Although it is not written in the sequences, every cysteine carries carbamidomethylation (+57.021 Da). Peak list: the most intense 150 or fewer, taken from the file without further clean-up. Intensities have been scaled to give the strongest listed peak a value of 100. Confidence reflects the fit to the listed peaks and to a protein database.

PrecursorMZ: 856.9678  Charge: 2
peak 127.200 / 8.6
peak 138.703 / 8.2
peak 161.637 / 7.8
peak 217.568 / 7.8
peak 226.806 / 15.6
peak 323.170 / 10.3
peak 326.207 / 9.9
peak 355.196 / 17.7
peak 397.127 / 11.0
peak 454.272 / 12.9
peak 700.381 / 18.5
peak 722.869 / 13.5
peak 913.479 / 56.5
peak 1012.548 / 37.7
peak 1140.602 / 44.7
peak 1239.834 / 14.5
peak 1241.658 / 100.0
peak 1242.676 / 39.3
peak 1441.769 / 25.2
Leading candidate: TGITVTQVNVQSAAAPR (fairly confident, 90%)
Mods: none
Formula: C72H125N23O25
Theoretical neutral mass: 1711.9217 Da
Share of listed intensity explained: 68%
Bond coverage: 6 of 16
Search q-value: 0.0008
Observed mass: 1711.921 Da
Annotation: 355.196 b4-H2O; 454.272 b5-H2O; 700.381 y7; 913.479 y9; 1012.548 y10; 1140.602 y11; 1241.658 y12; 1441.769 b15

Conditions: Proteolysis: trypsin. Acquisition instrument: Orbitrap Exploris 240.